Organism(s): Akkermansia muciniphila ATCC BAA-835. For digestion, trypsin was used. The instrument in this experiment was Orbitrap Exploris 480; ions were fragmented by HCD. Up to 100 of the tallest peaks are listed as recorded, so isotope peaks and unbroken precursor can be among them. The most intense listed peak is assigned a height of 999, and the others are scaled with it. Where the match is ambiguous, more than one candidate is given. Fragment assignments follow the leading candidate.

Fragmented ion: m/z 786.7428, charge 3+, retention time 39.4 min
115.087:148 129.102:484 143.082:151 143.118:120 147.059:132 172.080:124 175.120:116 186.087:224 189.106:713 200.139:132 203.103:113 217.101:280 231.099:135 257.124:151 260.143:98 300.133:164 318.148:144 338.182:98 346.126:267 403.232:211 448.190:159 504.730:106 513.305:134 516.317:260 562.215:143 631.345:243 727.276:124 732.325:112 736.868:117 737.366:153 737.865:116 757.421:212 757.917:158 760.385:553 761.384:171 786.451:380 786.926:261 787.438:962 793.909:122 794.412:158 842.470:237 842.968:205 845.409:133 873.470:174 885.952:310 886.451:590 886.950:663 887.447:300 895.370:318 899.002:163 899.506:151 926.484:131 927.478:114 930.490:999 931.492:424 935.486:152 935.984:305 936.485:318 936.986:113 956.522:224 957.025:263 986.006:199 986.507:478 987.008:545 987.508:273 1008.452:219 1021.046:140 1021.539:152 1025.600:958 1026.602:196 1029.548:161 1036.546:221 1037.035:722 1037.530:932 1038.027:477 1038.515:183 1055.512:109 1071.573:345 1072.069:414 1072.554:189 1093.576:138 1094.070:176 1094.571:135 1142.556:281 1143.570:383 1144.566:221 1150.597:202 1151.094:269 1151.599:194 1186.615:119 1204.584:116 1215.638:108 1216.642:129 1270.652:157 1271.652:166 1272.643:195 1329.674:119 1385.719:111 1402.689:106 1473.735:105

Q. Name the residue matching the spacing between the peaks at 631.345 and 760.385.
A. The interval measures 129.040 and matches glutamate (E), residue mass 129.043.

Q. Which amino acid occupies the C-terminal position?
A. The residue is lysine (K).

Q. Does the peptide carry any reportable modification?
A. No, none.

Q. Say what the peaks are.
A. 403.23 (y4); 516.32 (y5 +L); 631.35 (y6 +D); 760.39 (y7 +E); 873.47 (y8 +I); 930.49 (y9 +G); 1029.55 (y10 +V); 1272.64 (y12 +EN); 1385.72 (y13 +L); 757.42 (y14 2+ +K); 842.47 (y16 2+ +GI); 899.00 (y17 2+ +L); 956.52 (y18 2+ +D); 1021.05 (y19 2+ +E); 1071.57 (y20 2+ +T); 217.10 (b2 +CI); 318.15 (b3 +T); 562.22 (b5 +ED); 732.33 (b7 +LG); 845.41 (b8 +I); 1215.64 (b11 +KLE); 1329.67 (b12 +N); 129.10 (y1-H2O); 200.14 (y2-H2O); 189.11 (a2); 257.12 (int. GQA); 346.13 (int. TED); 757.92 (y14 2+ isotope); 761.38 (y7 isotope); 842.97 (y16 2+ isotope); 899.51 (y17 2+ isotope); 931.49 (y9 isotope); 957.03 (y18 2+ isotope); 1021.54 (y19 2+ isotope); 1072.07 (y20 2+ isotope); 1216.64 (b11 isotope)

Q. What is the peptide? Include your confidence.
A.
1. CITEDLGIKLENVGIEDLGQAK (99%)

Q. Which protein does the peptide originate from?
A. Chaperonin GroEL (groEL, B2UKV8), residues 299 to 320.